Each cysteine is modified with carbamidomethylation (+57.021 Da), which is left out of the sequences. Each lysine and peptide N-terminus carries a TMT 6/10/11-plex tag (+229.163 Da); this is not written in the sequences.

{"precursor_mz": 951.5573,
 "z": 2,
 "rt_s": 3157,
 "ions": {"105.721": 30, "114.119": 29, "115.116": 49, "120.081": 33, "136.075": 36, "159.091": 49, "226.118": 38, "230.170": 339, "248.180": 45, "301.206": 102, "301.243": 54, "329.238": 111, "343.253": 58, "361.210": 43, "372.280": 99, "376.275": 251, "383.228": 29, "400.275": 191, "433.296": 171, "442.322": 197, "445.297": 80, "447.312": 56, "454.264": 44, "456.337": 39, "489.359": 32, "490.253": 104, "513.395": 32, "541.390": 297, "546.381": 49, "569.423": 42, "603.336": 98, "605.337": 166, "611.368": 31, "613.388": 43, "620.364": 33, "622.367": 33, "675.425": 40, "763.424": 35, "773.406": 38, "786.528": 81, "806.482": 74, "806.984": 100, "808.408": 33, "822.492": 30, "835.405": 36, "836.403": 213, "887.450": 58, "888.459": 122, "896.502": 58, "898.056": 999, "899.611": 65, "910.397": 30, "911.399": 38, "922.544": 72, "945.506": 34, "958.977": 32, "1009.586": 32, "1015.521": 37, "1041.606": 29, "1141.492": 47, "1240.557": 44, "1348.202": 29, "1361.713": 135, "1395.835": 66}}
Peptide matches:
#1 VLVPETPFELDGK (prob. 0.45)
Observed mass: 1901.100 Da
Peak identities: {"immonium F": 120.08, "intact tag": 230.17, "a1": 301.24, "b1": 329.24, "y1": 376.28, "y2": 433.30, "b2": 442.32, "a3": 513.40, "b3": 541.39, "y10": 1361.71}

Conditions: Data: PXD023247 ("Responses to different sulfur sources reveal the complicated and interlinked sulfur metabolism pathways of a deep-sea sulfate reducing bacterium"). In terms of species, the sample is from Oceanidesulfovibrio marinus. Recorded for this sample: run type: fraction series; strain: CS1; material: cells. The peptides come from proteins digested with trypsin. Instrument and fragmentation method: Q Exactive Plus, HCD.